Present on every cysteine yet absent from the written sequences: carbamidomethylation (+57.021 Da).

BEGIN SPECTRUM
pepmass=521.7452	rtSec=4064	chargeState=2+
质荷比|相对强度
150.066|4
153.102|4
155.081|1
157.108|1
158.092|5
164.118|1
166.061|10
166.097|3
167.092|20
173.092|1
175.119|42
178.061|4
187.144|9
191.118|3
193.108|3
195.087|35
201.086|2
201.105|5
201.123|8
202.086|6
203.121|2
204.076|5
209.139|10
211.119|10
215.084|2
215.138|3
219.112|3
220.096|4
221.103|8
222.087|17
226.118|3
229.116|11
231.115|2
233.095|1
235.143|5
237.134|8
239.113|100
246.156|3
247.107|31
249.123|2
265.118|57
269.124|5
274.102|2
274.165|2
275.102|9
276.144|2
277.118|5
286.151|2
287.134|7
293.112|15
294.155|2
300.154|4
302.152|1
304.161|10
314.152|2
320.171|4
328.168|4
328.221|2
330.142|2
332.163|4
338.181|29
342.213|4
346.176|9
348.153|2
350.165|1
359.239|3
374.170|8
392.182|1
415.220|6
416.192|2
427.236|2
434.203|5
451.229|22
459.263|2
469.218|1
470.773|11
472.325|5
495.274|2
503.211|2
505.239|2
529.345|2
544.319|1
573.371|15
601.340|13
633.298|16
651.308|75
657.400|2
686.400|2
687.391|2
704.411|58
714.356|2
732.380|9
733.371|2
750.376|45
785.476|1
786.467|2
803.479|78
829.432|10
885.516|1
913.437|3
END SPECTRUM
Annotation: 651.308: y5, 265.118: a2, 750.376: y6, 175.119: y1, 451.229: y3, 633.298: y5-H2O, 293.112: b2, 304.161: y2, 275.102: b2-H2O, 374.170: b3-H2O, 287.134: y2-NH3, 158.092: y1-NH3, 434.203: y3-NH3, 300.154: int. VEA, 913.437: y7, 505.239: y4-NH3, 286.151: y2-H2O, 503.211: b4-H2O, 348.153: int. EAF, 330.142: int. EAF-H2O, 157.108: y1-H2O, 392.182: b3
Matches:
  EYVEAFER 0.99
Chemical formula: C47H67N11O16; Share of listed intensity explained: 33%; Backbone bonds with an ion: 6 of 7; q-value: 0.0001; Organism: Ruegeria pomeroyi
Looks chimeric with: THVMTLLAR, charge 2, m/z 521.30; its peaks: 239.113: b2, 246.156: y2, 338.181: b3, 359.239: y3, 472.325: y4, 573.371: y5, 704.411: y6, 803.479: y7

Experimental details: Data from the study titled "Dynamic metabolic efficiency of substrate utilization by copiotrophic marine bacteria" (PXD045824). Species in the dataset: Alteromonas macleodii and Ruegeria pomeroyi DSS-3. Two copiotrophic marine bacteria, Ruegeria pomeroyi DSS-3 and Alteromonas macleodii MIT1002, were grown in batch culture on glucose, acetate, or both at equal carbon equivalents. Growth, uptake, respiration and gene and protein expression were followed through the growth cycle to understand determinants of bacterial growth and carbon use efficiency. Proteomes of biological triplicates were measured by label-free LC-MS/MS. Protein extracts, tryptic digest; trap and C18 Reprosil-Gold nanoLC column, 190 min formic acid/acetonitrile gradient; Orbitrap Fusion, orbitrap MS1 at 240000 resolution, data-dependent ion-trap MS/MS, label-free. Conditions of this sample: strain: DSS-3; material: cells; medium: acetate. Enzyme: trypsin. Instrument of acquisition: Orbitrap Fusion.